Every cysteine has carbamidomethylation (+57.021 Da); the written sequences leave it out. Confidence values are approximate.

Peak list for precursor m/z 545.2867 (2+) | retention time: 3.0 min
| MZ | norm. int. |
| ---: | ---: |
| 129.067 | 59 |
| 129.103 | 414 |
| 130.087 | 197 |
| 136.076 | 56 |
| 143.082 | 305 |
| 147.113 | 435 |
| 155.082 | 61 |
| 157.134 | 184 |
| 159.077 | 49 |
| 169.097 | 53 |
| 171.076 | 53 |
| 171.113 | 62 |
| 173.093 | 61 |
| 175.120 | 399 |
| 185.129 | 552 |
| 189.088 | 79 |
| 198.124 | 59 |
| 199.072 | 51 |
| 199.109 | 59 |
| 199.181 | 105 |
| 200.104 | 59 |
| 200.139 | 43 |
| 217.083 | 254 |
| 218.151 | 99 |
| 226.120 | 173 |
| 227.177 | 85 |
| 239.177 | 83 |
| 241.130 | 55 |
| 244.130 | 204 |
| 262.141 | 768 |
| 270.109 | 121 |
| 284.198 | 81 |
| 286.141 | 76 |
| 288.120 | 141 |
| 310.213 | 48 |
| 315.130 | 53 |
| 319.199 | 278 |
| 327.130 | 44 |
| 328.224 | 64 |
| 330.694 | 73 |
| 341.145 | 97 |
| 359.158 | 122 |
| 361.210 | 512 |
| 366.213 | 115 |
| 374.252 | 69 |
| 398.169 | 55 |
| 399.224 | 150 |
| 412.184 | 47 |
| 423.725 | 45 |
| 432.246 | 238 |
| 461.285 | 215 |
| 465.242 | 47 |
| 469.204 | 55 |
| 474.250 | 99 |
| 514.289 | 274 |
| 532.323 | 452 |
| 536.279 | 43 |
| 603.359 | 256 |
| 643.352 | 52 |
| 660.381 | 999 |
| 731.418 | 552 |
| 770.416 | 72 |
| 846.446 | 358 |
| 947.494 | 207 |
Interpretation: AATDAGAASAKR
Assignment confidence: high, 99%
Modifications: none; Chemical formula: C43H76N16O17; Monoisotopic mass: 1088.5574 Da; Precursor mass error: +1.3 ppm; Intensity explained: 54%; Bonds covered: 9 of 11; Observed mass: 1088.559 Da; Order taken from the database: A10-K11
Matched peaks: {"int AG": 129.067, "b2": 143.082, "int AT-H2O": 155.082, "int AS": 159.077, "int AT": 173.093, "y1": 175.120, "int TD-CO": 189.088, "int TD-H2O": 199.072, "int AGA": 200.104, "int AK": 200.139, "int TD": 217.083, "b3-H2O": 226.120, "b3": 244.130, "int ATD-H2O": 270.109, "int ATD": 288.120, "int DAGA": 315.130, "y7^2": 330.694, "b4-H2O": 341.145, "b4": 359.158, "y8^2": 366.213, "y3": 374.252, "b5-H2O": 412.184, "y9^2": 423.725, "y4": 461.285, "y10-H2O^2": 465.242, "b6-H2O": 469.204, "y10^2": 474.250, "y5": 532.323, "p-H2O^2": 536.279, "y6": 603.359, "y7-NH3": 643.352, "y7": 660.381, "y8": 731.418, "y9": 846.446, "y10": 947.494}

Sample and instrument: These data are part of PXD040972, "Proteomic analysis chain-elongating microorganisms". Experimental condition: organism: Clostridium kluyveri-dominated enrichment culture; material: cell pellet; medium: mineral medium. The digestion used trypsin. Which instrument and fragmentation? Q Exactive and HCD.